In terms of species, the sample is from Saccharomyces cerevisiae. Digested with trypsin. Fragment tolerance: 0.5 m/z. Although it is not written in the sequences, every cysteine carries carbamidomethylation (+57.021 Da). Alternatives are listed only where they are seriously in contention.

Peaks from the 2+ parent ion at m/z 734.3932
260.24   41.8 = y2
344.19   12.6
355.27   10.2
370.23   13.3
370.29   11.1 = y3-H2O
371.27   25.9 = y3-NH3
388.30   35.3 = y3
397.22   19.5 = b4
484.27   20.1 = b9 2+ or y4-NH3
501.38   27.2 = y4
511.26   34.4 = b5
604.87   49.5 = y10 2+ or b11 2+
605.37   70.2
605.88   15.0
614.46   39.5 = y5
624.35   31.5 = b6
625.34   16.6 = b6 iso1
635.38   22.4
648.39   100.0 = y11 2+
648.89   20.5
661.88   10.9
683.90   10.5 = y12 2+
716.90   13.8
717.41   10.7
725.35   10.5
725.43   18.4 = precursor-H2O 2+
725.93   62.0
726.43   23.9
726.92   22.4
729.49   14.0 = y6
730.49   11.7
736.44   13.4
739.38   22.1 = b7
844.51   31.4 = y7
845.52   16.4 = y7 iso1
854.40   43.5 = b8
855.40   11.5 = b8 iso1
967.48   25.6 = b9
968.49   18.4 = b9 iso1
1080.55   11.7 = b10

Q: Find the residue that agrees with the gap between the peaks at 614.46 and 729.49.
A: The observed gap, 115.03, agrees with the residue mass of aspartate (D), 115.03.

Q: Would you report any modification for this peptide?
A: No modifications to list.

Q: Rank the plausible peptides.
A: TASHNIDDILQLK
Est. probability: 0.99

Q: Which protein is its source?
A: Dolichyl-diphosphooligosaccharide--protein glycosyltransferase subunit OST6 (OST6, Q03723), residues 25 to 37.